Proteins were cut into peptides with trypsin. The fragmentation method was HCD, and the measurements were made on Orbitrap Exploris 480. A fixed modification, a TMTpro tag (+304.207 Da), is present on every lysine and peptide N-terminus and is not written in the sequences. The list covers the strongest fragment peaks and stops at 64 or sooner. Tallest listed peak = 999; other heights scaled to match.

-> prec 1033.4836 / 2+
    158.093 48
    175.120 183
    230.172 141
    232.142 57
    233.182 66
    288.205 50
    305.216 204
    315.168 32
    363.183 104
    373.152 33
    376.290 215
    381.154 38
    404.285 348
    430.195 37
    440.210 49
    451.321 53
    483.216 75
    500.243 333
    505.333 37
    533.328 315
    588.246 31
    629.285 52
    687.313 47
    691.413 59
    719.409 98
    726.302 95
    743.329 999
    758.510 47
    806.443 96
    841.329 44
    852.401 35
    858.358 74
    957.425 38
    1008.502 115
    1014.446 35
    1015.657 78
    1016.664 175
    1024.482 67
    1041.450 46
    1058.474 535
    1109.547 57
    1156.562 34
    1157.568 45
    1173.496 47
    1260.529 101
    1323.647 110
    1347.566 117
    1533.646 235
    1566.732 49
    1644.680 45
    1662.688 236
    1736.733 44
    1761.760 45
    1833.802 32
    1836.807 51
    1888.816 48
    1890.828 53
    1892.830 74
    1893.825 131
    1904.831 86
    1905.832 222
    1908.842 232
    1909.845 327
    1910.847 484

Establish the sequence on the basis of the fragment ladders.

The uncharged mass of the precursor at m/z 1033.4836 (2+) is 2064.953 Da.

The y-ion series, read from the C-terminus, with a start of 19.018 (water plus a proton):
y1 175.120: +156.102 = R
y2 232.142: +57.022 = G
y3 363.183: +131.041 = M
y4 500.243: +137.060 = H
y5 629.285: +129.042 = E
y6 743.329: +114.044 = N
y7 858.358: +115.029 = D
y8 957.425: +99.067 = V
y9 1058.474: +101.049 = T
y10 1173.496: +115.022 = D
y11 1260.529: +87.033 = S
y12 1347.566: +87.037 = S
y13 1533.646: +186.080 = W
y14 1662.688: +129.042 = E
From the last y ion to the whole peptide (MH+): 403.27 = V with the terminal +304.21

For the b series, read from the N-terminus and start from a proton (1.007):
b1 404.285: +403.278 = V with the terminal +304.21
b2 533.328: +129.043 = E
b3 719.409: +186.081 = W
b4 806.443: +87.034 = S
b6 1008.502: +202.059 = a gap (could be A + M, or C + V, or D + S, in either order)
b7 1109.547: +101.045 = T
b9 1323.647: +214.100 = a gap (could be D + V, in either order)
b11 1566.732: +243.085 = a gap (could be D + Q, or E + N, or G + W, in either order)

It matches VEWSSDTVDNEHMGR, which is 2064.950 Da by calculation.

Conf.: confident
Interpreted peaks:
743.329 y6
1058.474 y9
404.285 b1
500.243 y4
533.328 b2
1662.688 y14
1533.646 y13
376.290 a1
305.216 tag ion
175.120 y1
1347.566 y12
1008.502 b6
1323.647 b9
363.183 y3
1260.529 y11
719.409 b3
806.443 b4
726.302 y6-NH3
483.216 y4-NH3
858.358 y7
1024.482 precursor-H2O++
691.413 a3
1109.547 b7
232.142 y2
629.285 y5
1566.732 b11
158.093 y1-NH3
1173.496 y10
1041.450 y9-NH3
1644.680 y14-H2O
841.329 y7-NH3
381.154 int. NEH
957.425 y8
430.195 int. TVDN
505.333 a2
852.401 b12++